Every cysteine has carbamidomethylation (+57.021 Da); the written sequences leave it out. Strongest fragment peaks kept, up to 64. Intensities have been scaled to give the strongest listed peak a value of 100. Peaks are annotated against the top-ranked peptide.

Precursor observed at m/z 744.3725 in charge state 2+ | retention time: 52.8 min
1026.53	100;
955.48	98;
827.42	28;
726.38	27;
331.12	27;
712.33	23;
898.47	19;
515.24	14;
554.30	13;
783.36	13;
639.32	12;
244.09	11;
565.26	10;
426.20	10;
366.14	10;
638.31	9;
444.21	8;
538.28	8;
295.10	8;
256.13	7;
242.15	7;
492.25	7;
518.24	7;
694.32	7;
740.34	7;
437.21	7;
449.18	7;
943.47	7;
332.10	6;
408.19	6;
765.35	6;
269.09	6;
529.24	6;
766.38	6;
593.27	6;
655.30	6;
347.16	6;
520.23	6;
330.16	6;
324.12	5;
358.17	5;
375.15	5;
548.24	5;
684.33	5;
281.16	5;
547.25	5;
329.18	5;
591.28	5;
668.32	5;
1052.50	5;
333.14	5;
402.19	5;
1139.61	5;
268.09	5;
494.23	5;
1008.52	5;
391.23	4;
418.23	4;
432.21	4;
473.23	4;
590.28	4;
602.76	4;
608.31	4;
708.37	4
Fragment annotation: y3 +FPK at 391.23 | y4 +Y at 554.30 | y6 +TA at 726.38 | y7 +T at 827.42 | y8 +A at 898.47 | y9 +G at 955.48 | y10 +A at 1026.53 | y11 +I at 1139.61 | b7 at 590.28 | y5-NH3 at 608.31 | y6-H2O at 708.37 | y10-H2O at 1008.52 | b3-H2O at 244.09 | b4-H2O at 331.12 | b5-H2O at 444.21 | b6-H2O at 515.24 | int SIAG at 329.18 | int TTAY at 437.21
Top candidate: SSSSIAGATTAYFPK
ID confidence: near certain
Modified residues: none; Chemical formula: C66H102N16O23; Monoisotopic mass: 1486.7304 Da; Mass error: +0.0 ppm; Intensity explained: 55%; Bonds covered: 8 of 14; Observed mass: 1486.730 Da; Residues whose order the peaks leave open: T10-A11, F13-K15

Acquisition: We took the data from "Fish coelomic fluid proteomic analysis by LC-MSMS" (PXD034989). Enzyme used for proteolysis: trypsin. Data acquired on timsTOF Pro.